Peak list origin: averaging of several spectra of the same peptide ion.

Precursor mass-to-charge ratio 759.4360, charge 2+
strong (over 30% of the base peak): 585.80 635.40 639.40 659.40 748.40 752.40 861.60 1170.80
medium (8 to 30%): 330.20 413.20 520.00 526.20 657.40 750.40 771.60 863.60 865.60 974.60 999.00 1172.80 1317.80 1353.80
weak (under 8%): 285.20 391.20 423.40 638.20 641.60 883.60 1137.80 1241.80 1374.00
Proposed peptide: LSFPVILIDEMLK, high
Elemental formula: C72H120N14O19S; Theoretical neutral mass: 1516.8575 Da; Order taken from the database: L1-S2, P4-V5, D9-E10, M11-K13
Ion assignments:
* 659.40 = y11++
* 1170.80 = y10
* 861.60 = y7
* 748.40 = y6
* 635.40 = y5
* 752.40 = b7-H2O
* 639.40 = b6-H2O
* 585.80 = y10++
* 974.60 = y8
* 750.40 = prec-H2O++
* 526.20 = b5-H2O
* 330.20 = b3-H2O
* 657.40 = b6
* 1317.80 = y11
* 1353.80 = b12-H2O
* 865.60 = b8-H2O
* 883.60 = b8
* 391.20 = y3
* 1241.80 = b11-NH3

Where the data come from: The biological source of the sample is Danio rerio. Ions fragmented via CID. Fragment tolerance: 0.5 m/z.